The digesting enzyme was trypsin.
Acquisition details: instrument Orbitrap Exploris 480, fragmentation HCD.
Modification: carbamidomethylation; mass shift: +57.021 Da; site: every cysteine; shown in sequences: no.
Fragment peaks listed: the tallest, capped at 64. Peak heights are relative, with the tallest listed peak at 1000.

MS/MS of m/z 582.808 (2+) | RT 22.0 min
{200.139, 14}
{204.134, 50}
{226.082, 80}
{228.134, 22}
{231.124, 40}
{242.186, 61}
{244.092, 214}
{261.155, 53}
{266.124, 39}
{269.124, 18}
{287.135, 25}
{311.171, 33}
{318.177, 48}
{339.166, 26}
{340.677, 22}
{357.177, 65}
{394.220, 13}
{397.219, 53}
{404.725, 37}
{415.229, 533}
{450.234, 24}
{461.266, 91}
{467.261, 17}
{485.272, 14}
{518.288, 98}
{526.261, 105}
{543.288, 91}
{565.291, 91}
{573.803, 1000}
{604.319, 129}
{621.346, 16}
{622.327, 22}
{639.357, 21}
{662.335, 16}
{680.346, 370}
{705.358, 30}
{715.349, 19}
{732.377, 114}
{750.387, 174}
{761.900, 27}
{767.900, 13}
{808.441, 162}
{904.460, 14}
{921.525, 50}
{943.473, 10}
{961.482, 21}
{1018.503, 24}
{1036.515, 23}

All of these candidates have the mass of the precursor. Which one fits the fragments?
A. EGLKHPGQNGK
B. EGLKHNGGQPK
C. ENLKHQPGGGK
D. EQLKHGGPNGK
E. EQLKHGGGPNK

The answer is C. Matched b and y ion counts: 5 for A, 2 for B, 20 for C, 7 for D and 6 for E.

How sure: 0.99
Fragment annotation:
200.139: int. NL-CO
204.134: y2
226.082: b2-H2O
228.134: int. NL
242.186: int. LK
244.092: b2
261.155: y3
266.124: int. HQ
269.124: int. PGGG
318.177: y4
339.166: b3-H2O
340.677: y7++
357.177: b3
394.220: int. KHQ
404.725: y8++
415.229: y5
461.266: y9++
467.261: b4-H2O
485.272: b4
518.288: y10++
526.261: y6-NH3
543.288: y6
573.803: prec-H2O++
604.319: b5-H2O
622.327: b5
680.346: y7
732.377: b6-H2O
750.387: b6
808.441: y8
904.460: b8
921.525: y9
943.473: b9-H2O
961.482: b9
1018.503: b10